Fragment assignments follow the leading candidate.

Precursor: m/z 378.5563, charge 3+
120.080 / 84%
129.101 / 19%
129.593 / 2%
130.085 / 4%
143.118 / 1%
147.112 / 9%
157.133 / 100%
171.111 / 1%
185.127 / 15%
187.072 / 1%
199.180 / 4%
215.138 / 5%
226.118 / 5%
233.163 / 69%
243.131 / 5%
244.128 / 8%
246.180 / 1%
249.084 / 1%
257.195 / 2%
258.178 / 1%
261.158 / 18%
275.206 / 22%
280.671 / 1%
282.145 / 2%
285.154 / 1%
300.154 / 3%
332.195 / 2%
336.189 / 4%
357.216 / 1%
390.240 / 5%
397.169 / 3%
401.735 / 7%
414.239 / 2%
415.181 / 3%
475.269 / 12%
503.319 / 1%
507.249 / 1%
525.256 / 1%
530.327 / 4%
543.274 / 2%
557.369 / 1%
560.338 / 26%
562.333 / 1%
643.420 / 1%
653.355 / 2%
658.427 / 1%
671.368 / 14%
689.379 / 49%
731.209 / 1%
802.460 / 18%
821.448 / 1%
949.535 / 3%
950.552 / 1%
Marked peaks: 157.133 -> a2, 120.080 -> imm F, 233.163 -> int IF-CO, 689.379 -> y6, 560.338 -> y5, 275.206 -> y2, 129.101 -> y1-H2O, 261.158 -> int IF, 802.460 -> y7, 185.127 -> b2, 671.368 -> y6-H2O, 475.269 -> y8^2+, 147.112 -> y1, 244.128 -> int DK, 401.735 -> y7^2+, 243.131 -> int LE, 215.138 -> int LE-CO, 336.189 -> y6-H2O^2+, 130.085 -> y1-NH3, 415.181 -> int EGLD, 300.154 -> int LEG, 949.535 -> y8, 332.195 -> b3, 129.593 -> y2-NH3^2+, 282.145 -> int LEG-H2O, 257.195 -> y2-H2O, 143.118 -> int GL-CO, 187.072 -> int EG, 503.319 -> y4, 171.111 -> int GL, 280.671 -> y5^2+, 258.178 -> y2-NH3
Peptide: AIFLEGLDKK - 99%
Modifications: none | Theoretical neutral mass: 1132.6492 Da | Error: -1.9 ppm | Share of listed intensity explained: 92% | Backbone bonds with an ion: 7 of 9 | Measured neutral mass: 1132.647 Da

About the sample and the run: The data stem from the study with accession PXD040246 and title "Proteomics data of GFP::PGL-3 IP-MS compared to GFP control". The sample derives from Caenorhabditis elegans. Sample details: material: embryos; treatment: heat stress (26 °C); extract: GFP-Trap immunoprecipitation. Protease for the digest: trypsin. Mass spectrometer Orbitrap Exploris 480, fragmentation HCD.